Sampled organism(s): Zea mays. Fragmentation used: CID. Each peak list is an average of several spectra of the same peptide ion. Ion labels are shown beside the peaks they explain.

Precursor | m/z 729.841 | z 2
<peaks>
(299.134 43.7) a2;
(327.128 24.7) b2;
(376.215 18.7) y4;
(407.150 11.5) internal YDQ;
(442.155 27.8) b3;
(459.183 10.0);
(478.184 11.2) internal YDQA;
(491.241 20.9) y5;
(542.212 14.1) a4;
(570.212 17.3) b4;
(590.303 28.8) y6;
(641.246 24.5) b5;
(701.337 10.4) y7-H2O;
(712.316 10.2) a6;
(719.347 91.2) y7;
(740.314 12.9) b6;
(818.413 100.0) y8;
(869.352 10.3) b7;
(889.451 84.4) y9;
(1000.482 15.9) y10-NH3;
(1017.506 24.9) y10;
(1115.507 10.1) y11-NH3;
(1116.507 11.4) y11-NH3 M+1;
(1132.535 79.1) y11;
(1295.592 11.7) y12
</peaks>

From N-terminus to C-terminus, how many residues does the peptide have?
Its length is 13 residues.

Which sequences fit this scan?
YYDQAVEVDSAAK
P(correct): 99%
Competing matches: nothing close

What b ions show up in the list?
b2, b3, b4, b5, b6 and b7.

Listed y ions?
y4, y5, y6, y7, y8, y9, y10, y11 and y12.

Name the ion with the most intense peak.
Ion: y8. m/z: 818.413. Corresponds to the last 8 residues (VEVDSAAK), charge 1+.

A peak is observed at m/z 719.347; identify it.
m/z 719.347, ion y7, the last 7 residues (EVDSAAK), charge 1+.